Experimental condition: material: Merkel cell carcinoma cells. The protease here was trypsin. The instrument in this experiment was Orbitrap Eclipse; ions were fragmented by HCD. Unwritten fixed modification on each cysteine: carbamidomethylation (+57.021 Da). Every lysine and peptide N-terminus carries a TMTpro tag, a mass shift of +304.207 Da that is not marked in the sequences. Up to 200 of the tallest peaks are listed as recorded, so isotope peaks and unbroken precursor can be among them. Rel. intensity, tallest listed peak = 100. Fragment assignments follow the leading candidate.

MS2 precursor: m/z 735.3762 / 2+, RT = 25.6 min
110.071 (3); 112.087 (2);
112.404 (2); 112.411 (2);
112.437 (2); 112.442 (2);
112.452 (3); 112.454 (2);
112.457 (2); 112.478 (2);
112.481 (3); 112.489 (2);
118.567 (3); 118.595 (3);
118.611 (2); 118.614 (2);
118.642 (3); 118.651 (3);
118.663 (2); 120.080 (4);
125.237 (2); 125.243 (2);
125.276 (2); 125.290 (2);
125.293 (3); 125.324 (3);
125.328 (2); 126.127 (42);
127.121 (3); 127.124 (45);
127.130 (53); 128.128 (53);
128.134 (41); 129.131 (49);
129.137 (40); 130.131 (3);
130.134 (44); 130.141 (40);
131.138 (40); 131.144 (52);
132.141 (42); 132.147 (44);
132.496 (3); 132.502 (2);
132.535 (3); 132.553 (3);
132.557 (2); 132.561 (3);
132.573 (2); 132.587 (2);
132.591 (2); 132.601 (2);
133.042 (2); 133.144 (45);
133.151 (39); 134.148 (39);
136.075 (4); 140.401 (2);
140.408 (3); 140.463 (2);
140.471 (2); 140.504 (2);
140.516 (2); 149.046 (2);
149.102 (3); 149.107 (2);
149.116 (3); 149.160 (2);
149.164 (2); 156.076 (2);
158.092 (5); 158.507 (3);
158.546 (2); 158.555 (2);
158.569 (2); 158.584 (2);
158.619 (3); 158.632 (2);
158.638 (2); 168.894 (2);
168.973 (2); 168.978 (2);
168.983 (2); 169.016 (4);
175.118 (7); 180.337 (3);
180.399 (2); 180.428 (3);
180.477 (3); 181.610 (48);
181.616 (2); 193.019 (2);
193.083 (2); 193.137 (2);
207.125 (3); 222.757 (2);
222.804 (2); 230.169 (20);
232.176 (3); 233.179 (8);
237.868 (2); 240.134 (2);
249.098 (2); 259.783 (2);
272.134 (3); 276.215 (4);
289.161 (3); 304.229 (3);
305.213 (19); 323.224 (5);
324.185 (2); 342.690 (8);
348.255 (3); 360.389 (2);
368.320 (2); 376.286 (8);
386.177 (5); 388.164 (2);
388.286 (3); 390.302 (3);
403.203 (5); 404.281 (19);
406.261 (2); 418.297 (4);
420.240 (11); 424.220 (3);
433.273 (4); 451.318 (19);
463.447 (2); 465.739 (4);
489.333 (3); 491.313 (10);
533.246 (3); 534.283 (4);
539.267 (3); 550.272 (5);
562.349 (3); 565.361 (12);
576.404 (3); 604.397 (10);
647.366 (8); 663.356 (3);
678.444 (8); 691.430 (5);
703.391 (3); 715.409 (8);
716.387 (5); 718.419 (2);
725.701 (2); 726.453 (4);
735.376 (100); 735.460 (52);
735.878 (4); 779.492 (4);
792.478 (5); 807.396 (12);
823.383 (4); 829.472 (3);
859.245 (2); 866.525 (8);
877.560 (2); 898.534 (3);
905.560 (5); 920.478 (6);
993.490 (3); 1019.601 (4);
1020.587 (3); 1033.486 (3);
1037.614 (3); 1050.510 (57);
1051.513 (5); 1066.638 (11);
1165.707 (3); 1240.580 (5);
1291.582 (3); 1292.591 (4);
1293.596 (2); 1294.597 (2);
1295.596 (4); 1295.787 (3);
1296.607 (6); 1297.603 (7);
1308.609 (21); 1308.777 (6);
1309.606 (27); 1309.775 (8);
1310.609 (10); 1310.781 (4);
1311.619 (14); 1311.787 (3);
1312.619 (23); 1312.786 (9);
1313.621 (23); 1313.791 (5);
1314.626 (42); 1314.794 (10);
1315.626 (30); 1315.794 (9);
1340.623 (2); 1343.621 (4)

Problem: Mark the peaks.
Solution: y1 +R (175.118); y3 +GG (289.161); y4 +N (403.203); y5 +F (550.272); y6 +I (663.356); y7 +C (823.383); y9 +GI (993.490); y10 +G (1050.510); b1 +D (420.240); b3 +GG (534.283); b4 +I (647.366); b5 +C (807.396); b6 +I (920.478); y1-NH3 (158.092); y3-NH3 (272.134); y4-NH3 (386.177); y5-NH3 (533.246); y10-NH3 (1033.486); p^2 (735.376); int. GGIC (388.164); immonium R-NH3 (112.087); immonium F (120.080); immonium C(cam) (133.042); whole tag (305.213); reporter ion (126.127); reporter ion (127.121); reporter ion (127.124); reporter ion (127.130); reporter ion (128.128); reporter ion (128.134); reporter ion (129.131); reporter ion (129.137); reporter ion (130.131); reporter ion (130.134); reporter ion (130.141); reporter ion (131.138); reporter ion (131.144); reporter ion (132.141); reporter ion (132.147); reporter ion (133.144); reporter ion (133.151); reporter ion (134.148); p^2 13C (735.878); y10 13C (1051.513)

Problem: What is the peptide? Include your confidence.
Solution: DGGICIFNGGR [99%]